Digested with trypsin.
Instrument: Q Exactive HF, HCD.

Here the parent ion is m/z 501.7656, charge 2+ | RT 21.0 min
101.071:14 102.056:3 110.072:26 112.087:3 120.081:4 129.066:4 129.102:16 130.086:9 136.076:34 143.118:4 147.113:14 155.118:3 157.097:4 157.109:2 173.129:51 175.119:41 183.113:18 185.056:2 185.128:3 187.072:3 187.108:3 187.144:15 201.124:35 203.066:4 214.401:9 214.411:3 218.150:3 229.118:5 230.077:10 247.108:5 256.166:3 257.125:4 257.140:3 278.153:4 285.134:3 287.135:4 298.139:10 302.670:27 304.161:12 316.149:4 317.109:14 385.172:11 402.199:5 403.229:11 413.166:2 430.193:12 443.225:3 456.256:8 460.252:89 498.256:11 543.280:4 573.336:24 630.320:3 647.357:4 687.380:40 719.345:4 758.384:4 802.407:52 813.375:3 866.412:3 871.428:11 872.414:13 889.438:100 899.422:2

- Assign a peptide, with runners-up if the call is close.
  ISDNIGVER - 99%

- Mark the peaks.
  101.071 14 ?
102.056 3 imm E
110.072 26 ?
112.087 3 imm R-NH3
120.081 4 ?
129.066 4 ?
129.102 16 internal GV-CO
130.086 9 ?
136.076 34 ?
143.118 4 ?
147.113 14 ?
155.118 3 ?
157.097 4 internal GV
157.109 2 y1-H2O
173.129 51 a2
175.119 41 y1
183.113 18 b2-H2O
185.056 2 internal SD-H2O
185.128 3 ?
187.072 3 ?
187.108 3 ?
187.144 15 ?
201.124 35 b2
203.066 4 internal SD
214.401 9 ?
214.411 3 ?
218.150 3 ?
229.118 5 internal VE
230.077 10 internal DN
247.108 5 ?
256.166 3 ?
257.125 4 ?
257.140 3 ?
278.153 4 ?
285.134 3 ?
287.135 4 y2-NH3
298.139 10 b3-H2O
302.670 27 ?
304.161 12 y2
316.149 4 b3
317.109 14 internal SDN
385.172 11 ?
402.199 5 a4
403.229 11 y3
413.166 2 b4-NH3
430.193 12 b4
443.225 3 y4-NH3
456.256 8 ?
460.252 89 y4
498.256 11 ?
543.280 4 b5
573.336 24 y5
630.320 3 ?
647.357 4 ?
687.380 40 y6
719.345 4 ?
758.384 4 ?
802.407 52 y7
813.375 3 ?
866.412 3 ?
871.428 11 y8-H2O
872.414 13 y8-NH3
889.438 100 y8
899.422 2 ?

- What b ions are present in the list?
  b2, b3, b4 and b5.

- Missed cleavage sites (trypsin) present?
  Zero.